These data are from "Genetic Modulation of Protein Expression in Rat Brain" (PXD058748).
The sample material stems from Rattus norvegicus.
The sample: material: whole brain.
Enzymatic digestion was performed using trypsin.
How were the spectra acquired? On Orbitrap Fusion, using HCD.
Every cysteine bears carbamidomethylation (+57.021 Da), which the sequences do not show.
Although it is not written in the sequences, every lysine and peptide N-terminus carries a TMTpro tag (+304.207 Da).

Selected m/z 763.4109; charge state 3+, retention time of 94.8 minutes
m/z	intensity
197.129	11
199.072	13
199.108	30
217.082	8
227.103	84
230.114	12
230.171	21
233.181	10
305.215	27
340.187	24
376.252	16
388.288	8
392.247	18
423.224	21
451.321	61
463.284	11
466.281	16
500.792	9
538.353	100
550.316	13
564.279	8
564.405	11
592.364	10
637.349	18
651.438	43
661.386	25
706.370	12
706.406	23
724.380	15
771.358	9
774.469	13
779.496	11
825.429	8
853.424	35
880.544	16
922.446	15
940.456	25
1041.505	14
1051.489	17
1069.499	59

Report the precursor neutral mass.
2287.211 Da, from (m/z − 1.00728) × 3.

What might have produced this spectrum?
ASSSSESEPELTQLSK
Confidence in the match: 99%

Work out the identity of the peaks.
538.353 = y2, 227.103 = int(EP), 451.321 = y1, 1069.499 = b8, 651.438 = y3, 853.424 = b6, 199.108 = int(EP-CO), 305.215 = cleaved tag, 940.456 = b7, 340.187 = int(PEL), 637.349 = b4, 1051.489 = b8-H2O, 376.252 = b1, 880.544 = y5, 922.446 = b7-H2O, 724.380 = b5, 1041.505 = a8, 199.072 = int(SE-H2O), 550.316 = b3, 230.114 = int(TQ), 706.370 = b5-H2O, 463.284 = b2, 779.496 = y4, 825.429 = a6, 217.082 = int(SE)

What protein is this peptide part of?
Ankyrin 2 (Ank2, F1M5N3), residues 2620 to 2635 (shared; other genes: 1).

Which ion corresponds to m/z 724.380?
The ion observed at m/z 724.380 is b5. It represents the first 5 residues (ASSSS), charge 1+.

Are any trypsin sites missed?
No missed cleavages.